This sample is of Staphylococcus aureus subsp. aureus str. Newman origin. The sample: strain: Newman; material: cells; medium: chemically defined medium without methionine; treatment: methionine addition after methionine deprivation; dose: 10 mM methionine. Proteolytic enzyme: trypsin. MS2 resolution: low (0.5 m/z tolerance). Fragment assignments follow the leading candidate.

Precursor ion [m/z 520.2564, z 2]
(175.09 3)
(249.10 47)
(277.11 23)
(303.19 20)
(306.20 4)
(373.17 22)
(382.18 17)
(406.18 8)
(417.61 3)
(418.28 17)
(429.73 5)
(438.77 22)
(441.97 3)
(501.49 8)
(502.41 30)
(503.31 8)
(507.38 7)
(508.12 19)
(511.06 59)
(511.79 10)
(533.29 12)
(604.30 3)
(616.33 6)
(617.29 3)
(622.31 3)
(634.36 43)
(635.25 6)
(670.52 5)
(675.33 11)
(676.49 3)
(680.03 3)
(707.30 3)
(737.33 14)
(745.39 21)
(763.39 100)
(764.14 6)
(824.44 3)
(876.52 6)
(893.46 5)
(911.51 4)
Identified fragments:
  303.19 y2+ +RK
  418.28 y3+ +D
  533.29 y4+ +D
  634.36 y5+ +T
  763.39 y6+ +E
  382.18 y6++
  438.77 y7++ +L
  277.11 b2+ +YL
  406.18 b3+ +E
  507.38 b4+ +T
  622.31 b5+ +D
  737.33 b6+ +D
  893.46 b7+ +R
  616.33 y5-H2O+
  745.39 y6-H2O+
  373.17 y6-H2O++
  429.73 y7-H2O++
  604.30 b5-H2O+
  249.10 a2+
  511.06 p-H2O++
  635.25 y5+ iso1
Possible peptides: {"YLETDDRK": "99%"}
PTMs: none; Formula: C44H70N12O17; Precursor error: +0.1 ppm; Explained intensity: 77%; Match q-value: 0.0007; Measured neutral mass: 1038.498 Da